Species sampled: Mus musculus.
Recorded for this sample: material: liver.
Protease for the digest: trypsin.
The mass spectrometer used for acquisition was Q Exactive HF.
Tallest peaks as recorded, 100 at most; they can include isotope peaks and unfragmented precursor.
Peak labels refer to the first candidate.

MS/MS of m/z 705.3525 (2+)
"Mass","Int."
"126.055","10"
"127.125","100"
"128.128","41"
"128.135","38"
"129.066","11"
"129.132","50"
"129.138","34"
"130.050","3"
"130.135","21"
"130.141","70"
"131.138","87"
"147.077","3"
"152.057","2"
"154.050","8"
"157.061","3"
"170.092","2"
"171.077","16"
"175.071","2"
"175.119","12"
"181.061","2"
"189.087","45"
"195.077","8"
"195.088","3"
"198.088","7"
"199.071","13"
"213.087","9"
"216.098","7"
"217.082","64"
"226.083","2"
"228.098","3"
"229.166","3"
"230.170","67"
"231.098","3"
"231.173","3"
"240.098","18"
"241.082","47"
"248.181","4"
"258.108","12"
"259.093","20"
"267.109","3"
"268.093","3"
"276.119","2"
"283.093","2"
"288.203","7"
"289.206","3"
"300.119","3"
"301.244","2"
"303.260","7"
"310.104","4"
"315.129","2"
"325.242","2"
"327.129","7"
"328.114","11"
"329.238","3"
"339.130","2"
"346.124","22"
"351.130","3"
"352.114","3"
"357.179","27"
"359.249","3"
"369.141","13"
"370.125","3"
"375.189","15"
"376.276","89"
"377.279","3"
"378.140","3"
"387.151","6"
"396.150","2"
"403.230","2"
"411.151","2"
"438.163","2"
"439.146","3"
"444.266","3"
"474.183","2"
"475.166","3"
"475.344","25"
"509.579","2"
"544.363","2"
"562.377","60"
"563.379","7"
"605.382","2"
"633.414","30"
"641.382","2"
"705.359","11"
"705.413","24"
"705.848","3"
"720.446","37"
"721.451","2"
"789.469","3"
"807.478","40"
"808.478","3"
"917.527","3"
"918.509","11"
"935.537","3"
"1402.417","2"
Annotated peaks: 376.276 is y1 | 475.344 is y2 | 562.377 is y3 | 633.414 is y4 | 720.446 is y5 | 807.478 is y6 | 935.537 is y7 | 217.082 is b2 | 346.124 is b3 | 475.166 is b4 | 359.249 is y1-NH3 | 544.363 is y3-H2O | 789.469 is y6-H2O | 917.527 is y7-H2O | 918.509 is y7-NH3 | 199.071 is b2-H2O | 328.114 is b3-H2O | 189.087 is a2 | 147.077 is int SS-CO | 157.061 is int SS-H2O | 175.071 is int SS | 198.088 is int QS-H2O | 216.098 is int QS | 231.098 is int EE-CO | 240.098 is int EQ-H2O | 241.082 is int EE-H2O | 258.108 is int EQ | 259.093 is int EE | 369.141 is int EEQ-H2O | 387.151 is int EEQ | 474.183 is int EEQS | 230.170 is cleaved tag | 127.125 is reporter ion | 128.128 is reporter ion | 128.135 is reporter ion | 129.132 is reporter ion | 129.138 is reporter ion | 130.135 is reporter ion | 130.141 is reporter ion | 131.138 is reporter ion | 231.173 is cleaved tag M+1 | 377.279 is y1 M+1 | 563.379 is y3 M+1 | 721.451 is y5 M+1 | 808.478 is y6 M+1
Call: SEEEQSSASVK[+229.1629]
Confidence: almost certain
Modifications: a TMT 6/10/11-plex tag on K11
Mass error: +1.4 ppm
Share of listed intensity explained: 81%
Source protein: Heterogeneous nuclear ribonucleoproteins C1/C2 (Hnrnpc, Q9Z204)
Position in protein: 241-251
Precursor neutral mass: 1408.690 Da
Order not fixed by the main ion series: S1-E2